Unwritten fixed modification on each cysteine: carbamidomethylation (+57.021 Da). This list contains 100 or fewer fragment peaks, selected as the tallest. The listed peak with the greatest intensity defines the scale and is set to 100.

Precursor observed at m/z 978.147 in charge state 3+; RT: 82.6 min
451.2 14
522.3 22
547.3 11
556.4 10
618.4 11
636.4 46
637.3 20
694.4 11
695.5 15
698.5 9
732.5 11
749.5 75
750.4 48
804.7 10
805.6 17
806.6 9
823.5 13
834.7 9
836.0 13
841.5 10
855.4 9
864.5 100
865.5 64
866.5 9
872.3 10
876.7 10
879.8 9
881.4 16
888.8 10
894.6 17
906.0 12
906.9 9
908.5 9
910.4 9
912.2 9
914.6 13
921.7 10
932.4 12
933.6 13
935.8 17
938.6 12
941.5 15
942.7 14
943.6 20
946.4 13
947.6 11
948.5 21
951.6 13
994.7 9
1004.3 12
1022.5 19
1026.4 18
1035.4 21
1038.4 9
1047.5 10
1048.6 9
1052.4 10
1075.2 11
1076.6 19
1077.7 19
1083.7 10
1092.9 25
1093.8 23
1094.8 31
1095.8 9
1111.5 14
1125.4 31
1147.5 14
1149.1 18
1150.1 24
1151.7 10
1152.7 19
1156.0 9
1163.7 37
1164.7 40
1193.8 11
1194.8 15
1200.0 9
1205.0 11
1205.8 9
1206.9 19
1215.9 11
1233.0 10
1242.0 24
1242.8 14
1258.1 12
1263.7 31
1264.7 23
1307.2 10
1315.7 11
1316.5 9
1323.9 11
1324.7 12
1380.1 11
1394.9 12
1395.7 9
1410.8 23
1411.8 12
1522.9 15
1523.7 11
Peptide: KDVGFFQSLAGLMQSCSVLDLNAFER [secure, 99%]
Calculated monoisotopic mass: 2931.4259 Da
Share of listed intensity explained: 37%
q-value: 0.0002
Precursor neutral mass: 2931.419 Da
Annotation: 451.2 y(3); 522.3 y(4); 547.3 b(5); 636.4 y(5); 637.3 y(5) 13C; 694.4 b(6); 732.5 y(6)-NH3; 749.5 y(6); 805.6 b(15)(2+); 864.5 y(7); 865.5 y(7) 13C; 1022.5 b(9); 1076.6 y(9); 1092.9 b(20)(2+); 1149.1 b(21)(2+); 1163.7 y(10); 1193.8 y(21)(2+); 1263.7 b(12); 1264.7 b(12) 13C; 1394.9 b(13); 1395.7 b(13) 13C; 1410.8 y(12); 1411.8 y(12) 13C

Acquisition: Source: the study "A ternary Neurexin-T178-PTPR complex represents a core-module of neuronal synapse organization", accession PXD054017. Species listed for the study: Mus musculus and Rattus norvegicus. The protease here was trypsin. Peptides were fragmented with CID. MS2 resolution: low (0.5 m/z tolerance).